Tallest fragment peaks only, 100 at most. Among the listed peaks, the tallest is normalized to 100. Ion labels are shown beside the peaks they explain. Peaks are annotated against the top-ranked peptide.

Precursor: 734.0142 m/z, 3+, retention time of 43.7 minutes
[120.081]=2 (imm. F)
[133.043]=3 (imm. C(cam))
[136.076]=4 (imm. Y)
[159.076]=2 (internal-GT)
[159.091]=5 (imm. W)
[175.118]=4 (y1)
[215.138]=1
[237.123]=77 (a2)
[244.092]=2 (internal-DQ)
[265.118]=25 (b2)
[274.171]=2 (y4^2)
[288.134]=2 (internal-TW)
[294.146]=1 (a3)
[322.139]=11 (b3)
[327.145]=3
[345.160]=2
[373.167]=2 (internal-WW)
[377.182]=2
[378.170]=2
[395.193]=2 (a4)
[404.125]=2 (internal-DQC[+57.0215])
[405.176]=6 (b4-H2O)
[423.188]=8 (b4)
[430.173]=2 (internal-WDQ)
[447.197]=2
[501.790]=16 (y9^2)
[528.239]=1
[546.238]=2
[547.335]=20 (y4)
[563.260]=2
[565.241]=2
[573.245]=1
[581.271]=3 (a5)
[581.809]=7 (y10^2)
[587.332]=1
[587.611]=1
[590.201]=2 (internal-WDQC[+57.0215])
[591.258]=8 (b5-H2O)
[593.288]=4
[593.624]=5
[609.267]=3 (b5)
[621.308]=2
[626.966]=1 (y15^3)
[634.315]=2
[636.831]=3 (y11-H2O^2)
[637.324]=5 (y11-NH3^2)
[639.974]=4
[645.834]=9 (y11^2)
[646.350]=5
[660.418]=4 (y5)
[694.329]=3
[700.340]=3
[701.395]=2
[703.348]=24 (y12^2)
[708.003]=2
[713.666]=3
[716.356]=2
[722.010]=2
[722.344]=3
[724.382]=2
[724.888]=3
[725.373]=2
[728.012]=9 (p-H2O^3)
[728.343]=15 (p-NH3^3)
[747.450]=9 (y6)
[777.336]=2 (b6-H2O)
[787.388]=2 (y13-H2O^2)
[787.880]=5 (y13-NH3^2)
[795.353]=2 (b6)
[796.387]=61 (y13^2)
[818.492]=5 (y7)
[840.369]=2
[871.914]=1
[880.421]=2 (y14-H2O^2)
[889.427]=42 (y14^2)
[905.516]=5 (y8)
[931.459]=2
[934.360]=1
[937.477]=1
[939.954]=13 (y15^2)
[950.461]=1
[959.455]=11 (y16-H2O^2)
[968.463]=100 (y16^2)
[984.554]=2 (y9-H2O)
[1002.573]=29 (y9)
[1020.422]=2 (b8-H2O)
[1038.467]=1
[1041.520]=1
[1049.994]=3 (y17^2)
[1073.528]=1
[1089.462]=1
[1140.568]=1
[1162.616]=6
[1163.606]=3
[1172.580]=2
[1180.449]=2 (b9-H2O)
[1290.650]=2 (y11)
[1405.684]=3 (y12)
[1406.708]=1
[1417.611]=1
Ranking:
1. TYGTWWDQC[+57.0215]PSASLPFKR - very strong
Modified residues: carbamidomethylation on C9
Elemental formula: C101H142N26O28S
Observed mass: 2199.021 Da
Residues the ladder does not order: P15-K17

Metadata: Experimental condition: run type: standard. Fragmentation mode: HCD. The sample consists of synthetic peptides.